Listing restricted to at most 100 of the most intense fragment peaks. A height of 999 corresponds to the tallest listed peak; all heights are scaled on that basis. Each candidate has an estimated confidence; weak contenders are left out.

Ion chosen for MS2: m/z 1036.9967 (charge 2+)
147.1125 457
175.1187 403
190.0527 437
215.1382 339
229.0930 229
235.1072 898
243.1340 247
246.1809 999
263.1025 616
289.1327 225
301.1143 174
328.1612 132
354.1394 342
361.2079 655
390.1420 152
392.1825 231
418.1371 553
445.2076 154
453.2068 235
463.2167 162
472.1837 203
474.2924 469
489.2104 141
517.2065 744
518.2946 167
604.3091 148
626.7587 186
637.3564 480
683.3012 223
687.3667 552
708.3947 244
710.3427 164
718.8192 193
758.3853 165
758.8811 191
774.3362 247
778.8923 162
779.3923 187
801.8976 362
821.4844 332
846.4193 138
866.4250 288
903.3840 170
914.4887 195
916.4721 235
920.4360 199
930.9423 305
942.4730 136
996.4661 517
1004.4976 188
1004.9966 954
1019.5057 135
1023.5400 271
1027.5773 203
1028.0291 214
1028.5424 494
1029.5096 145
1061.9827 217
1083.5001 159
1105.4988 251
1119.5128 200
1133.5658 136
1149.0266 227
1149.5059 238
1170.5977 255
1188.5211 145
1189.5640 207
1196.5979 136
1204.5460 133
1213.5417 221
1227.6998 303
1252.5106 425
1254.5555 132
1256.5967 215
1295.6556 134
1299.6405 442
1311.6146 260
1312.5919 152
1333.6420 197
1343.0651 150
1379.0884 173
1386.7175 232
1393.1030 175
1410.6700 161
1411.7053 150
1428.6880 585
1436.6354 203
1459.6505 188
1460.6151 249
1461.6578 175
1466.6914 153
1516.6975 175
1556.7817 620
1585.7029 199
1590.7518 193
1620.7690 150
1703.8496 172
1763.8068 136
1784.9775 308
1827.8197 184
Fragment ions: y(1) at 147.11, y(2) at 246.18, y(3) at 361.21, y(4) at 474.29, y(5) at 637.36, y(6) at 708.39, y(7) at 821.48, y(9) at 1023.54, y(10) at 1170.60, y(11) at 1299.64, y(12) at 1428.69, y(13) at 1556.78, y(13)^2 at 778.89, y(16)^2 at 942.47, b(1) at 190.05, b(3) at 418.14, b(4) at 517.21, b(6) at 774.34, b(7) at 903.38, b(10) at 1252.51, b(10)^2 at 626.76, b(11)^2 at 683.30, b(12) at 1436.64, b(12)^2 at 718.82, b(15) at 1827.82, y(12)-18 at 1410.67, b(3)-64 at 354.14, b(4)-64 at 453.21, b(6)-64 at 710.34, b(10)-64 at 1188.52, b(15)-64 at 1763.81, a(3) at 390.14, a(4) at 489.21, parent-64^2 at 1005.00, int(NNV) at 328.16, int(YID) at 392.18, int(FSDL) at 463.22, y(13)^2 M+1 at 779.39
Interpretation: (+42.01)-M(+15.99)NNVKEEFSDLAYIDVK (prob. 0.99)
Theoretical neutral mass: 2071.9772 Da
Precursor mass error: +0.8 ppm
Intensity explained: 47%
Protein match: pyridoxal 5'-phosphate synthase (100678935, A0A7M7QIQ2)
Residues: 1-17
Protein's organism: Nasonia vitripennis
Order not fixed by the main ion series: S9-D10

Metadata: Organism(s): Nasonia vitripennis. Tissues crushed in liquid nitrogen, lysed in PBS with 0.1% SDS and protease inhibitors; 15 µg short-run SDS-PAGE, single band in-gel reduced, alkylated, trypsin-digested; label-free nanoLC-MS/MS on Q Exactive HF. The peptides come from proteins digested with trypsin. Instrument for these spectra: Q Exactive HF.